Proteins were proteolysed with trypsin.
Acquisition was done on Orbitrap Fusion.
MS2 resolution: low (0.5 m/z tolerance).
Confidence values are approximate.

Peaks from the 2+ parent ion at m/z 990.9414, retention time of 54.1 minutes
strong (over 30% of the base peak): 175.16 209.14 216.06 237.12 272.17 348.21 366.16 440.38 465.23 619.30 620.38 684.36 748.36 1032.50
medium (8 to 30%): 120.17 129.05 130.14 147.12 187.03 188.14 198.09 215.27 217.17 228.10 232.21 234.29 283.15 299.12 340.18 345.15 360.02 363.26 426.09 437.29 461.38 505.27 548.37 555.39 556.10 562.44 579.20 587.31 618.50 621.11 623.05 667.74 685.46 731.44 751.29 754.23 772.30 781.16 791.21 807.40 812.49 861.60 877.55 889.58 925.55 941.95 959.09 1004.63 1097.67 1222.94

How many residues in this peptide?
Residue count: 17.

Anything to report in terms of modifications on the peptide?
Reportable modification: yes; oxidation on M13.

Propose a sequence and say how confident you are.
NTFYDDEGNLQPM(+15.99)PAPR
Confidence: very strong, 99%

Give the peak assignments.
imm F = 120.17, y1 = 175.16, b2-H2O = 198.09, b2 = 216.06, y2 = 272.17, b3-H2O = 345.15, b3 = 363.26, y4 = 440.38, y5 = 587.31, y6 = 684.36, y6+i = 685.46, y7 = 812.49, y8 = 925.55